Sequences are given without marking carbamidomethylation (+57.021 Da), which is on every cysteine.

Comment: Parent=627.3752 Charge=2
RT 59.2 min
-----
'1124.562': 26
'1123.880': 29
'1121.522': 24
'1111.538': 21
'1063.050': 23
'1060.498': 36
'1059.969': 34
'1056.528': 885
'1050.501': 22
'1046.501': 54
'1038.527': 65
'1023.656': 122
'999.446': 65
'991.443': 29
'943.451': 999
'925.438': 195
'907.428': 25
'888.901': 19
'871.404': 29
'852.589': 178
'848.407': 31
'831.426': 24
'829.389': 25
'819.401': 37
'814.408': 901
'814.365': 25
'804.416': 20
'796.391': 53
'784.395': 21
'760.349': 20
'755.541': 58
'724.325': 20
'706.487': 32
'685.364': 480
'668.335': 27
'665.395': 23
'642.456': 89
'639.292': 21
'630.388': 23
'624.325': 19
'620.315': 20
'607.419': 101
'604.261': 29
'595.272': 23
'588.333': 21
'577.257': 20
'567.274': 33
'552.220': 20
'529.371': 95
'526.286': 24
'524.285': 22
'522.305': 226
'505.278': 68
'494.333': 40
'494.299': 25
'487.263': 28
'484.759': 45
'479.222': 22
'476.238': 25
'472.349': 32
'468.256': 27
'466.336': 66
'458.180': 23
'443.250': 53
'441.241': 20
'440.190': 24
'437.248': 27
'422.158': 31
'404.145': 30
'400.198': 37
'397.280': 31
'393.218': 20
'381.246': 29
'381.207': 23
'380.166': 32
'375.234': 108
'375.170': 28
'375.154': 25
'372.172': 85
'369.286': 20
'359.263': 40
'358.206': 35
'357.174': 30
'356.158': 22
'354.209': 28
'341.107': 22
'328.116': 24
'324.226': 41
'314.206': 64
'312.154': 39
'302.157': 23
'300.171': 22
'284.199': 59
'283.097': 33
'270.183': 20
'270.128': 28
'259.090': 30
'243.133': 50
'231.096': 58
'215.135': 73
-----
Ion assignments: [(359.263, "y3"), (472.349, "y4"), (529.371, "y5"), (642.456, "y6"), (755.541, "y7"), (852.589, "y8"), (1023.656, "y10"), (231.096, "b2"), (595.272, "b6-NH3")]
Peptide candidates: {"TEGNPLLGLLVK": "fairly high, 90%"}
Theoretical neutral mass: 1252.7391 Da
Intensity explained: 10%
Backbone bonds with an ion: 7 of 11
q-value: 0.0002
Precursor neutral mass: 1252.736 Da

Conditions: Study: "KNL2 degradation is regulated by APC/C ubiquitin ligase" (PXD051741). In terms of species, the sample is from Arabidopsis thaliana. Sample details: extract: IgG bead affinity purification, in-gel tryptic digest. Proteins were subjected to digestion with trypsin. Instrument = maXis.